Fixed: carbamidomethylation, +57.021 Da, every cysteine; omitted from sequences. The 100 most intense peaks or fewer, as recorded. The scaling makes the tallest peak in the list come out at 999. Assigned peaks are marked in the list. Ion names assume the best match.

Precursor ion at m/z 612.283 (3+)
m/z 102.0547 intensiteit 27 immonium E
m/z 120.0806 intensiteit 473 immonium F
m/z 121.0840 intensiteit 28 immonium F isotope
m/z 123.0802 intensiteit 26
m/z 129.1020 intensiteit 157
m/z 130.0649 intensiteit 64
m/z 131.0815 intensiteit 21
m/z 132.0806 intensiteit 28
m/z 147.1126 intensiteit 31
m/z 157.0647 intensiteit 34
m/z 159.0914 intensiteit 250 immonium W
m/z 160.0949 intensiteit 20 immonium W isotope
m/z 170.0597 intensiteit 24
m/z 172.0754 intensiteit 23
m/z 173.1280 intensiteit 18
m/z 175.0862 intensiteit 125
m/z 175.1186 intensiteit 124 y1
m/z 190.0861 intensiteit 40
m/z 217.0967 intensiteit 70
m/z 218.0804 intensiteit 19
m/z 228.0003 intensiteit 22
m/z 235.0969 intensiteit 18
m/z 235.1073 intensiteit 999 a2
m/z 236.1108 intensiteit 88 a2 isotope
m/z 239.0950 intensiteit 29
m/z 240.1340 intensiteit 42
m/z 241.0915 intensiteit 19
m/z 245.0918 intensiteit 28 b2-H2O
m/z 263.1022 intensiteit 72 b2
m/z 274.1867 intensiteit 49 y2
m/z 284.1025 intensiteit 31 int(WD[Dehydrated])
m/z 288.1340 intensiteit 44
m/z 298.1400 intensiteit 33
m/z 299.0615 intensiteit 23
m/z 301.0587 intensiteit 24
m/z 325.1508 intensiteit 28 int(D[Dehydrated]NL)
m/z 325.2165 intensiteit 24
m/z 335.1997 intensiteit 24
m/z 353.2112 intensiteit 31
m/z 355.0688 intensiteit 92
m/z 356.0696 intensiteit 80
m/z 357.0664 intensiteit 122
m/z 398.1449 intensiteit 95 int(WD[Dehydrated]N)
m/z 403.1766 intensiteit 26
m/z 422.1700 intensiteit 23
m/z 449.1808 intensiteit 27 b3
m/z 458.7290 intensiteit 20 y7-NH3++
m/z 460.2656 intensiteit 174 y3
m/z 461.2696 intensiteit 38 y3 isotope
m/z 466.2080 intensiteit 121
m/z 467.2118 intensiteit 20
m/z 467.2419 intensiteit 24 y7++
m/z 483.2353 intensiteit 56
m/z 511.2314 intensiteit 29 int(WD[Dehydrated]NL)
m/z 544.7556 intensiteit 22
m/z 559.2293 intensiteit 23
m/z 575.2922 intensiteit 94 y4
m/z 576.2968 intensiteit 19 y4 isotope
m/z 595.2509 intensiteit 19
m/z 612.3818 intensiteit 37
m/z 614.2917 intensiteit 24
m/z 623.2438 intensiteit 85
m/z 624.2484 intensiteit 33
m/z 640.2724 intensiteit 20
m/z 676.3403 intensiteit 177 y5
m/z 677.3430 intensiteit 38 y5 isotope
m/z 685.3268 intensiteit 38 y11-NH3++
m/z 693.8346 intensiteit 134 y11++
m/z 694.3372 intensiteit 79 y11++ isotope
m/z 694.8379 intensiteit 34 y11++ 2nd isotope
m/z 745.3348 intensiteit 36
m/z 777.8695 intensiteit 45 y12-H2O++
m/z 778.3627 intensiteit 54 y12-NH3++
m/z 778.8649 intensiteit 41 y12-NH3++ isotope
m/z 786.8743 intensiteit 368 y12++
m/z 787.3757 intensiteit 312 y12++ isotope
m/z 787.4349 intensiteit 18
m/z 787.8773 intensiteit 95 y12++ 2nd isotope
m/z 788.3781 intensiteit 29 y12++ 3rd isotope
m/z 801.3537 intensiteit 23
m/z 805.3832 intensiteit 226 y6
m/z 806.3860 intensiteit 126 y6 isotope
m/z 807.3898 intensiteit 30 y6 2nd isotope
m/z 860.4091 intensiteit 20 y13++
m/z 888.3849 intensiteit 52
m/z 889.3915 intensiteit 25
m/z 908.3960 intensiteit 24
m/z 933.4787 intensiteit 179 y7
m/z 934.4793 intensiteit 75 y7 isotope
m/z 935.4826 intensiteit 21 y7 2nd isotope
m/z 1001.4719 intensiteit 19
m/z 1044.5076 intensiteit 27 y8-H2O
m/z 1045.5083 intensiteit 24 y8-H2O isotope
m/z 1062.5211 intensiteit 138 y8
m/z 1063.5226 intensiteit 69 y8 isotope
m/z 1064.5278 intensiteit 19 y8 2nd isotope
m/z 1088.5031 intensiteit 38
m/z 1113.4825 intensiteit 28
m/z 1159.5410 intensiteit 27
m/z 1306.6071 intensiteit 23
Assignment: DFWD[Dehydrated]NLEKETDWVR
Probability: 85%
Mods: dehydration on D4; Monoisotopic mass: 1833.8322 Da; Matched intensity: 71%; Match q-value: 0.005; Protein match: Apolipoprotein A-I (Apoa1, Q00623); Stretches of unproven order: D4-L6

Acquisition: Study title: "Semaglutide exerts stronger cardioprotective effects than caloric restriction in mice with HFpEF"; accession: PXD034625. The sample comes from Mus musculus. The digesting enzyme was trypsin. The peptide ions were fragmented by HCD.